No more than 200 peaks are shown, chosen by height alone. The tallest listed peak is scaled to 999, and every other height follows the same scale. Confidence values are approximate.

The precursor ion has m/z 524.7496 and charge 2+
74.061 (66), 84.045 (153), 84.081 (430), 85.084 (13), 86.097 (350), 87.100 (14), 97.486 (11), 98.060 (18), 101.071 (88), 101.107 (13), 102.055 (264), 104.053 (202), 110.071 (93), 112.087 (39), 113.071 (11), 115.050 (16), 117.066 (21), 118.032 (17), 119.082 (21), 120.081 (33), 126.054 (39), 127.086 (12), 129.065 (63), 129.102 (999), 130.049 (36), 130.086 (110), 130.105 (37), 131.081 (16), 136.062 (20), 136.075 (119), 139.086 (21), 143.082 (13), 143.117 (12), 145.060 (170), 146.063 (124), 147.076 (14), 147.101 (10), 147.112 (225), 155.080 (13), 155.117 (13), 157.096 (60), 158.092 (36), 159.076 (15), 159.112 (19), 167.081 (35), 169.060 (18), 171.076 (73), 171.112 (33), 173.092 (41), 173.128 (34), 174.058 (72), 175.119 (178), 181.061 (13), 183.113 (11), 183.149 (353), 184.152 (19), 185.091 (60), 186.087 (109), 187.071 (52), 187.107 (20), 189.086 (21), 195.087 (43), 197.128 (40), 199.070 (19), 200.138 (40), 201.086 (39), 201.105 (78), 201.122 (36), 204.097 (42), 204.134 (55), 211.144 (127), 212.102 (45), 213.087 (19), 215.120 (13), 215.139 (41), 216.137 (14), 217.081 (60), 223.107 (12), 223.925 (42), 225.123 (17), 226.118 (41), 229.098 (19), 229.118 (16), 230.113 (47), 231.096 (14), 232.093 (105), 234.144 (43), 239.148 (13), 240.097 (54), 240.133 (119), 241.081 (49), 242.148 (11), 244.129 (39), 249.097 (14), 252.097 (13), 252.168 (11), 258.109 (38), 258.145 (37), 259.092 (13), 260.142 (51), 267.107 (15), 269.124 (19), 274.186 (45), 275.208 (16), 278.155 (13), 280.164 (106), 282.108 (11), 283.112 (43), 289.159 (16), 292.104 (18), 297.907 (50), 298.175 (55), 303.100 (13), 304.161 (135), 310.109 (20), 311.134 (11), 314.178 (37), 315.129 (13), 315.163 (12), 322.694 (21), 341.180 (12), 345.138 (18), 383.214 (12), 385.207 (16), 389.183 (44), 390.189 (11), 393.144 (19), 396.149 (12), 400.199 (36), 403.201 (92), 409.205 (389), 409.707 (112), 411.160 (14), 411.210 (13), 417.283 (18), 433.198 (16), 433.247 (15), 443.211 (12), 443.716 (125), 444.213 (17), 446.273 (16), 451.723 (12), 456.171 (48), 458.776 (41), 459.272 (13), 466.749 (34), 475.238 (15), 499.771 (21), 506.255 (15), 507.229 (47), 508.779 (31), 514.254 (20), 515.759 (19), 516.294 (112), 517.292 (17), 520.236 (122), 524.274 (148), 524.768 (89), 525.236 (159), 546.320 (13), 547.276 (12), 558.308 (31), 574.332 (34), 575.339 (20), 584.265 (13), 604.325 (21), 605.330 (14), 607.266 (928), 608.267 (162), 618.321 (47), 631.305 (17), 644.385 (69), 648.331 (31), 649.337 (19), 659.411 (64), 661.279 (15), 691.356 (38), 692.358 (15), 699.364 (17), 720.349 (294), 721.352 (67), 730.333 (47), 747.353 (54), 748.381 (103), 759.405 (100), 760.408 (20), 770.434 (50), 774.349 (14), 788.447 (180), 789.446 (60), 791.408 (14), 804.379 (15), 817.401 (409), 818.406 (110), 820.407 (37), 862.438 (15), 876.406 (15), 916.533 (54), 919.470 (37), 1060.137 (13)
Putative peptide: SGSPISSEER (0.99)
Modified residues: none; Formula: C41H69N13O19; Matched intensity: 35%; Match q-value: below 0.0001
Annotation:
m/z 84.05: immonium E-H2O
m/z 86.10: immonium L/I
m/z 87.10: immonium L/I isotope
m/z 102.06: immonium E
m/z 112.09: immonium R-NH3
m/z 117.07: a2+
m/z 145.06: b2+
m/z 158.09: y1-NH3+
m/z 175.12: y1+
m/z 204.10: a3+
m/z 232.09: b3+
m/z 280.16: internal-SPI-H2O
m/z 298.18: internal-SPI
m/z 304.16: y2+
m/z 311.13: b4-H2O+
m/z 385.21: internal-SPIS
m/z 400.20: y7-H2O++
m/z 409.21: y7++
m/z 409.71: y7++ isotope
m/z 433.20: y3+
m/z 443.72: y8-H2O++
m/z 444.21: y8-H2O++ isotope
m/z 520.24: y4+
m/z 607.27: y5+
m/z 608.27: y5+ isotope
m/z 720.35: y6+
m/z 721.35: y6+ isotope
m/z 817.40: y7+
m/z 818.41: y7+ isotope
Apparently also in the isolation window: MKELEAAKK/2 at m/z 524.30, with y1+ 147.11, b2+ 260.14, y2+ 275.21, b3+ 389.18, y4+ 417.28, y5+ 546.32, y6+ 659.41, y7+ 788.45

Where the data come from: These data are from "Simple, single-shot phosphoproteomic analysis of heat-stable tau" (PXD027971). The study covers Macaca mulatta and Rattus norvegicus. Sample details: material: dorsolateral prefrontal cortex; time: 25.3 years of age; age group: aged; extract: heat-stable fraction, total lysate (unenriched). Proteins were subjected to digestion with trypsin. Analysis was carried out on Q Exactive.